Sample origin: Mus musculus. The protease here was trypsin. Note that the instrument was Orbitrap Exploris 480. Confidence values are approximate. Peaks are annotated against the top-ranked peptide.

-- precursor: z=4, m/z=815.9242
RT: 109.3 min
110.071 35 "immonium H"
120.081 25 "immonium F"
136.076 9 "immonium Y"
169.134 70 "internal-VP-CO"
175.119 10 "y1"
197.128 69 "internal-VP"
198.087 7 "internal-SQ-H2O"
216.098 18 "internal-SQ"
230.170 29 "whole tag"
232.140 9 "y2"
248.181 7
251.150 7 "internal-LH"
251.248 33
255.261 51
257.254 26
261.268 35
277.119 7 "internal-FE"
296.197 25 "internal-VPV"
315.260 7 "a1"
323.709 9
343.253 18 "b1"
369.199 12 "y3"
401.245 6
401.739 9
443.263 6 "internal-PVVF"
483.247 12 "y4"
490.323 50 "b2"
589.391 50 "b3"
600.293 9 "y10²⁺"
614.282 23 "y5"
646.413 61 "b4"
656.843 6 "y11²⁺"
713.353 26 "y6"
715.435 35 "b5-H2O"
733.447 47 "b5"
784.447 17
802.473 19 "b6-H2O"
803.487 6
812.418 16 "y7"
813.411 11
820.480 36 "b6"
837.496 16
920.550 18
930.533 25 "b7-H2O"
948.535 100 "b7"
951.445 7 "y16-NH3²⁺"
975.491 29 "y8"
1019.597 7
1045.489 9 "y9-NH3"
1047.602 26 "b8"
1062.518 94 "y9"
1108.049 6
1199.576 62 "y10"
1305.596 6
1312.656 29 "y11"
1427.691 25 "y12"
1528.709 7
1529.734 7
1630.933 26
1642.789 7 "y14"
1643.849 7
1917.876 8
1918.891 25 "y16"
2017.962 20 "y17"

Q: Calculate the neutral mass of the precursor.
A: First m/z − 1.00728, then × 4: 3259.668 Da.

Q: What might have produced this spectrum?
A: [TMT6plex]-IFVGSSQVPVVFENTDLHSYVVMNHGR
Probability: 0.99

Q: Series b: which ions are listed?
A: b1, b2, b3, b4, b5, b6, b7 and b8.

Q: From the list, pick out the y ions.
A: y1, y2, y3, y4, y5, y6, y7, y8, y9, y10, y11, y12, y14, y16 and y17.